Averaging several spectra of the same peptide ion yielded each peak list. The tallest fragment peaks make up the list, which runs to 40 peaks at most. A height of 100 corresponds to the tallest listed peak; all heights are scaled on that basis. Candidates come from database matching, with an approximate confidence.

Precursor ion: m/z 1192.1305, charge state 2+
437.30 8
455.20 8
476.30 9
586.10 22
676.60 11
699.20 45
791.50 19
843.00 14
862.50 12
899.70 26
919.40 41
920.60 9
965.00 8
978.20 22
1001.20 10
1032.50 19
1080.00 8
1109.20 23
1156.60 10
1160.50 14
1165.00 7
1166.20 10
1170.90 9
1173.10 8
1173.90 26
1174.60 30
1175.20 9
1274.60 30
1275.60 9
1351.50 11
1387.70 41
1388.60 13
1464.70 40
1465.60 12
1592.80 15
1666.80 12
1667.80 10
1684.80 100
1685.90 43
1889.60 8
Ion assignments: 476.30 y4, 791.50 y7 +DSL, 862.50 y8 +A, 919.40 y9 +G, 1032.50 y10 +L, 1160.50 y11 +Q, 1274.60 y12 +N, 1387.70 y13 +L, 1684.80 y16 +PSI, 843.00 y16++, 899.70 y17++ +L, 965.00 y18++ +M, 1080.00 y20++ +TE, 455.20 b4, 586.10 b5 +M, 699.20 b6 +L, 1351.50 b12, 1464.70 b13 +L, 1592.80 b15 +GA, 1666.80 y16-H2O, 437.30 b4-H2O, 920.60 y9 isotope, 1275.60 y12 isotope, 1388.60 y13 isotope, 1465.60 b13 isotope, 1667.80 y16-H2O isotope, 1685.90 y16 isotope
Proposed sequence: Q[Gln->pyro-Glu]LTEMLPSILNQLGADSLTSLR
Conf.: very high, 99%
Not ruled out: none close
Explained intensity: 77%
Bond coverage: 12 of 21

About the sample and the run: Taxon: Rattus norvegicus. Fragmented using CID. The fragment scans are low resolution (about ±0.5 m/z).